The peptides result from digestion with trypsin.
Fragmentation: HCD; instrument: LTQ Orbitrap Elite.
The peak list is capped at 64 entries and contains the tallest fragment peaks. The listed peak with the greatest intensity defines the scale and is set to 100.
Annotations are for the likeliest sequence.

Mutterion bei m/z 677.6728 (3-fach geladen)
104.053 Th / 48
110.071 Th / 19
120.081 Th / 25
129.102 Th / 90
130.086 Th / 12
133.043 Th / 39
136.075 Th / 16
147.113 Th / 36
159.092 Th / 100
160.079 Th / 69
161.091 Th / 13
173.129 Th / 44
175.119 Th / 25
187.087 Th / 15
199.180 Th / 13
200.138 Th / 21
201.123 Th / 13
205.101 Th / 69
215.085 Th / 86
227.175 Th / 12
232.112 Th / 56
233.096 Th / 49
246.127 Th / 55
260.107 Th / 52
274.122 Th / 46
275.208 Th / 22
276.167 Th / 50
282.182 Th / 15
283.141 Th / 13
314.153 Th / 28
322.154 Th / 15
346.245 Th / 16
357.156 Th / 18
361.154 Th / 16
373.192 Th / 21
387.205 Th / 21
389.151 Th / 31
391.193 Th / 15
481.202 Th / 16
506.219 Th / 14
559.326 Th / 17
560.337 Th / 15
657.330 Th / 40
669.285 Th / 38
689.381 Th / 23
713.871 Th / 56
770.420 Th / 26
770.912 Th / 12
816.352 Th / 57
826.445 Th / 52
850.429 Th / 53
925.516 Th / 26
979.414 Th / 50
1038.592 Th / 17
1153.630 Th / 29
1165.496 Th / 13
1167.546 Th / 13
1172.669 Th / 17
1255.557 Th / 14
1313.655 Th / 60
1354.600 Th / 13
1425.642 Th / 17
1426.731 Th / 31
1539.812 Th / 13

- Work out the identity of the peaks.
  y1 = 147.113 | y2 = 275.208 | y3 = 346.245 | y5 = 560.337 | y6 = 689.381 | y7 = 826.445 | y8 = 925.516 | y9 = 1038.592 | y10 = 1153.630 | y11 = 1313.655 | y11++ = 657.330 | y12 = 1426.731 | y12++ = 713.871 | y13 = 1539.812 | y13++ = 770.420 | y14++ = 850.429 | b2 = 233.096 | y1-H2O = 129.102 | y1-NH3 = 130.086 | b2-H2O = 215.085 | b3-H2O = 314.153 | a2 = 205.101 | int(TV-CO) = 173.129 | int(LL-CO) = 199.180 | int(AK) = 200.138 | int(TV) = 201.123 | int(LL) = 227.175 | int(VC[Carbamidomethyl]-CO) = 232.112 | int(C[Carbamidomethyl]L-CO) = 246.127 | int(VC[Carbamidomethyl]) = 260.107 | int(C[Carbamidomethyl]L) = 274.122 | int(TVC[Carbamidomethyl]) = 361.154 | int(VC[Carbamidomethyl]L) = 373.192 | int(C[Carbamidomethyl]LL) = 387.205 | int(LC[Carbamidomethyl]D) = 389.151 | int(VHED) = 481.202 | imm(M) = 104.053 | imm(H) = 110.071 | imm(C(cam)) = 133.043

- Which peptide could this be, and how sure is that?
  MTVC[Carbamidomethyl]LLC[Carbamidomethyl]DLVHEDVAKK
Assignment confidence: 0.99

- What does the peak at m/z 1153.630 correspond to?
  The ion y10 gives the peak at m/z 1153.630; it corresponds to the last 10 residues (DLVHEDVAKK), charge 1+.

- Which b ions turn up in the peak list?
  b2.